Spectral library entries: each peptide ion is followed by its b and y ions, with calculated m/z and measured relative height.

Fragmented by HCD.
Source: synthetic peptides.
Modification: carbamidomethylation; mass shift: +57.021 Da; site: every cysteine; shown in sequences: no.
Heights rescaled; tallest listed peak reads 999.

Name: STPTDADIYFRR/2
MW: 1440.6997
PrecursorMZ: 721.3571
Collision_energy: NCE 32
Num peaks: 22
175.119 199 y1
189.087 72 b2
286.140 8 b3
331.220 15 y2
387.187 9 b4
435.235 24 y6(2+)
470.754 661 y7(2+)
478.288 20 y3
528.267 40 y8(2+)
573.251 7 b6
578.791 22 y9(2+)
627.317 999 y10(2+)
641.352 41 y4
677.841 55 y11(2+)
688.278 21 b7
754.436 193 y5
869.463 30 y6
940.500 48 y7
1055.527 30 y8
1156.575 29 y9
1253.627 66 y10
1267.595 48 b11

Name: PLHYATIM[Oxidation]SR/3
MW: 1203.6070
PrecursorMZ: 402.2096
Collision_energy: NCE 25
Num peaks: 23
174.605 14 b3(2+)
175.119 63 y1
205.097 37 y3(2+)
211.144 36 b2
256.137 303 b4(2+)
261.639 132 y4(2+)
262.151 214 y2
291.655 368 b5(2+)
312.163 65 y5(2+)
342.179 177 b6(2+)
348.203 542 b3
398.721 22 b7(2+)
409.186 999 y3
497.742 66 y8(2+)
511.266 236 b4
522.270 437 y4
554.284 112 y9(2+)
582.303 214 b5
623.318 579 y5
683.351 331 b6
694.355 111 y6
796.435 34 b7
857.419 65 y7

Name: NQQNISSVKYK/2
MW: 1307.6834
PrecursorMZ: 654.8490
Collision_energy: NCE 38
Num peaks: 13
147.113 323 y1
243.109 999 b2
310.176 755 y2
371.167 271 b3
438.271 647 y3
485.210 144 b4
537.340 168 y4
598.294 83 b5
624.372 273 y5
711.404 879 y6
824.488 290 y7
938.531 455 y8
1066.589 293 y9

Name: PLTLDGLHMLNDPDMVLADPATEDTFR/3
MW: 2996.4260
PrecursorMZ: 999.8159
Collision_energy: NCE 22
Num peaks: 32
175.119 40 y1
211.144 25 b2
312.192 28 b3
423.235 31 y3
468.725 196 y8(2+)
526.238 66 y9(2+)
538.262 30 y4
540.303 68 b5
618.299 96 y11(2+)
660.834 127 b12(2+)
667.305 47 y5
667.833 28 y12(2+)
709.361 32 b13(2+)
710.408 26 b7
766.874 361 b14(2+)
768.352 47 y6
832.395 520 b15(2+)
839.389 191 y7
839.393 191 y15(2+)
881.929 999 b16(2+)
936.442 939 y8
938.471 597 b17(2+)
973.989 364 b18(2+)
978.508 79 b9
1031.503 800 b19(2+)
1051.469 557 y9
1091.592 39 b10
1122.506 529 y10
1229.573 33 y22(2+)
1235.590 434 y11
1320.662 156 b12
1334.659 79 y12